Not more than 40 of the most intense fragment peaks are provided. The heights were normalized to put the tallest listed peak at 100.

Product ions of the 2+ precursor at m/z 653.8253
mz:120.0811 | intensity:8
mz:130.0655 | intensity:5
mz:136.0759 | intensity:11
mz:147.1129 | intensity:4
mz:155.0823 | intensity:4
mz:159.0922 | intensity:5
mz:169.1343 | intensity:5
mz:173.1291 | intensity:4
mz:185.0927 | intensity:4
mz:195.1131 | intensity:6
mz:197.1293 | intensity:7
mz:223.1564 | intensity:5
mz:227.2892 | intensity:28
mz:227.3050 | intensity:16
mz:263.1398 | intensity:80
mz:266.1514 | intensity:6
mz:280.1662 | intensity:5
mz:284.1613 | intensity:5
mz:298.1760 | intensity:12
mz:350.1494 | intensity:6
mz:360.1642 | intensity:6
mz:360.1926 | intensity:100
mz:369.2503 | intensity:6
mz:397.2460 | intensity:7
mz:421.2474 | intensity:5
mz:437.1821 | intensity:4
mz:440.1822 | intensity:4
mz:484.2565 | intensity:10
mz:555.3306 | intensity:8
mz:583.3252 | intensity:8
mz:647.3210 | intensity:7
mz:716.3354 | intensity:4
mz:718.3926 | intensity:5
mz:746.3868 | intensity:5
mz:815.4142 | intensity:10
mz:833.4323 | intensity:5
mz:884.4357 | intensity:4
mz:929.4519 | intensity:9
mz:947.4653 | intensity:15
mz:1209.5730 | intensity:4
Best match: VPSIWYSNPPF
Match confidence: 0.99
Elemental formula: C65H87N13O16; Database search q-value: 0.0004; Cleavage: one end was not made by the enzyme; Order taken from the database: V1-P2, S7-N8, P10-F11
Ion assignments:
mz:120.0811 | intensity:8 | ion:Imm-F
mz:130.0655 | intensity:5 | ion:?
mz:136.0759 | intensity:11 | ion:Imm-Y
mz:147.1129 | intensity:4 | ion:?
mz:155.0823 | intensity:4 | ion:?
mz:159.0922 | intensity:5 | ion:Imm-W
mz:169.1343 | intensity:5 | ion:a2
mz:173.1291 | intensity:4 | ion:?
mz:185.0927 | intensity:4 | ion:internal PS
mz:195.1131 | intensity:6 | ion:internal PP
mz:197.1293 | intensity:7 | ion:b2
mz:223.1564 | intensity:5 | ion:?
mz:227.2892 | intensity:28 | ion:?
mz:227.3050 | intensity:16 | ion:?
mz:263.1398 | intensity:80 | ion:y2
mz:266.1514 | intensity:6 | ion:b3-H2O
mz:280.1662 | intensity:5 | ion:internal PSI-H2O
mz:284.1613 | intensity:5 | ion:b3
mz:298.1760 | intensity:12 | ion:internal PSI
mz:350.1494 | intensity:6 | ion:internal WY
mz:360.1642 | intensity:6 | ion:?
mz:360.1926 | intensity:100 | ion:y3
mz:369.2503 | intensity:6 | ion:a4
mz:397.2460 | intensity:7 | ion:b4
mz:421.2474 | intensity:5 | ion:?
mz:437.1821 | intensity:4 | ion:internal WYS
mz:440.1822 | intensity:4 | ion:?
mz:484.2565 | intensity:10 | ion:internal PSIW
mz:555.3306 | intensity:8 | ion:a5
mz:583.3252 | intensity:8 | ion:b5
mz:647.3210 | intensity:7 | ion:internal PSIWY
mz:716.3354 | intensity:4 | ion:?
mz:718.3926 | intensity:5 | ion:a6
mz:746.3868 | intensity:5 | ion:b6
mz:815.4142 | intensity:10 | ion:b7-H2O
mz:833.4323 | intensity:5 | ion:?
mz:884.4357 | intensity:4 | ion:?
mz:929.4519 | intensity:9 | ion:b8-H2O
mz:947.4653 | intensity:15 | ion:b8
mz:1209.5730 | intensity:4 | ion:?

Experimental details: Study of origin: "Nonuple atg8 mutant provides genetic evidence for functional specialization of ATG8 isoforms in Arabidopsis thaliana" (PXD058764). Species: Arabidopsis thaliana. The sample: strain: Col-0; material: seedlings, 7-day-old; extract: streptavidin pull-down of biotinylated proteins, on-bead trypsin digest. Proteolytic enzyme: trypsin. These are HCD spectra acquired on Orbitrap Exploris 480.